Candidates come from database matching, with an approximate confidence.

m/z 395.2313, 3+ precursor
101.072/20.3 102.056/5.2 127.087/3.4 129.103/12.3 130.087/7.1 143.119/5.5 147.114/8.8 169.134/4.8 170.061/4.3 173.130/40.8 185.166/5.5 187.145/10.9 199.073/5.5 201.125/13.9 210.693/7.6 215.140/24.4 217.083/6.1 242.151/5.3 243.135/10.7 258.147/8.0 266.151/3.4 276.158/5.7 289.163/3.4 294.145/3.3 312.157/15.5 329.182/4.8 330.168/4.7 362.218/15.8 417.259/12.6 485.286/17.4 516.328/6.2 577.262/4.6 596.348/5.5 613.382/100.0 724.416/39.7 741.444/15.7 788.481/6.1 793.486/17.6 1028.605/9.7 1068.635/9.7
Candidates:
1. IESIQPVNRK	0.99
Modifications: none
Formula: C51H90N16O16
Backbone bonds with an ion: 7 of 9
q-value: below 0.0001
Protein's organism: Bacillus subtilis
Precursor neutral mass: 1182.672 Da
Peak labels:
  101.07 immonium Q
  102.06 immonium E
  129.10 y1-H2O
  130.09 y1-NH3
  147.11 y1
  173.13 int SI-CO
  199.07 int ES-H2O
  201.13 int SI
  215.14 a2
  217.08 int ES
  242.15 int IQ
  243.14 b2
  312.16 b3-H2O
  329.18 int SIQ
  330.17 b3
  417.26 y3
  516.33 y4
  613.38 y5
  724.42 y6-NH3
  741.44 y6

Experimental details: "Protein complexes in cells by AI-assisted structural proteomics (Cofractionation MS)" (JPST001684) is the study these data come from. The sample material stems from Bacillus subtilis subsp. subtilis str. 168. Enzyme used for proteolysis: trypsin. Data were collected on Q Exactive.